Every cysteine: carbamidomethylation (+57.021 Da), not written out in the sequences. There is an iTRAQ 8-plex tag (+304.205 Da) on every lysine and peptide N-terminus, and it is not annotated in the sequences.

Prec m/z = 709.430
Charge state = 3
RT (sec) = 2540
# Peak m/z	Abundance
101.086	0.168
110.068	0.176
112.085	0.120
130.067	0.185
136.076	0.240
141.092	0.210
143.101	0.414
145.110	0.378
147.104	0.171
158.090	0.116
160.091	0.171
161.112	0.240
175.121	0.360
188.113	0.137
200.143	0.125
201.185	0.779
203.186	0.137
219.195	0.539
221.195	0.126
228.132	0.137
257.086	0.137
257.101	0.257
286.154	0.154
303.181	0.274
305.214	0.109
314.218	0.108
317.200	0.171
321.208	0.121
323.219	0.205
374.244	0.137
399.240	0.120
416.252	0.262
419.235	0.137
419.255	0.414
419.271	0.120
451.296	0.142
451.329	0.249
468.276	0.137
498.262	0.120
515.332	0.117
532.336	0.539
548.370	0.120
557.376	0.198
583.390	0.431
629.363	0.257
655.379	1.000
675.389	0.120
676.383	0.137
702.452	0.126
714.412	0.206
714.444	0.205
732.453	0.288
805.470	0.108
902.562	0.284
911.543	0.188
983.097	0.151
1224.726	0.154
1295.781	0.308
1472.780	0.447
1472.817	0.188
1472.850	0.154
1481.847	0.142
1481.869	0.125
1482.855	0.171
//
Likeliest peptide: NLLSVAYKNVIGAR
Posterior probability: 99%
Alternatives: none
Modified residues: only the fixed ones
Cleavages seen: 10 of 13
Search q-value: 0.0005
Measured neutral mass: 2125.268 Da
Ions assigned: 112.085 (immonium R-NH3), 136.076 (immonium Y), 158.090 (y1-NH3), 175.121 (y1), 286.154 (y3-NH3), 303.181 (y3), 305.214 (intact tag), 399.240 (y4-NH3), 419.255 (b1), 515.332 (y5), 532.336 (b2), 629.363 (y6), 714.444 (b4-H2O), 732.453 (b4), 902.562 (b6), 1224.726 (y8), 1295.781 (y9), 1481.869 (y11)

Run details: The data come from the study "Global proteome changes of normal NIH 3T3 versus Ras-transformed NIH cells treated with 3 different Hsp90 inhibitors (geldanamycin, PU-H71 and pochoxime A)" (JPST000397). Derived from Mus musculus. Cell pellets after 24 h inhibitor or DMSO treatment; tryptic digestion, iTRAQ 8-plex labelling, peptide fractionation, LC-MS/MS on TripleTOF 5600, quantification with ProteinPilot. The proteins were cleaved with trypsin. Instrument of acquisition: TripleTOF 5600.